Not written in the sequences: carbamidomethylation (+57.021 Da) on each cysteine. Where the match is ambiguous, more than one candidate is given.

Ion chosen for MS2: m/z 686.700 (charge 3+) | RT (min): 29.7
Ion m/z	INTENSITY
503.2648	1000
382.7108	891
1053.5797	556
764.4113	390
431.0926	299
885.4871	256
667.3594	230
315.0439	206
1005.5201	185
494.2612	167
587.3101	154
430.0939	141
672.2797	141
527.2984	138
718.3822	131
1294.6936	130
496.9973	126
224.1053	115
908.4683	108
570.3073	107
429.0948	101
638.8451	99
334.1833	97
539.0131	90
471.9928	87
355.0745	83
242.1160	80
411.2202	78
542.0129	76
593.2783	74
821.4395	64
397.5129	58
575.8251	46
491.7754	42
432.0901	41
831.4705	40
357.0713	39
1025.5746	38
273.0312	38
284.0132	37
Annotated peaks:
internal PSG-H2O: 224.1053
internal PSG: 242.1160
y7++: 334.1833
y8++: 382.7108
y9++: 411.2202
b10++: 491.7754
y11-H2O++: 494.2612
y11++: 503.2648
b11++: 527.2984
y6: 570.3073
b12++: 575.8251
y13++: 587.3101
b14-H2O++: 638.8451
y7: 667.3594
y8: 764.4113
y9: 821.4395
b9: 885.4871
y10: 908.4683
y11: 1005.5201
b11: 1053.5797
b14: 1294.6936
Hits: {"LTTIRGDGAPAPSGPPPPGSGR": 0.90}
Calculated mass: 2057.0654 Da; Bond coverage: 8 of 21; Protein: Receptor expression-enhancing protein 1 (REEP1, Q9H902); Location: 156-177; Species: Homo sapiens; Measured neutral mass: 2057.078 Da; Order not shown by the fragments: L1-A9, P17-R22

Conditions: Sample: Homo sapiens. Peptides were fragmented with HCD.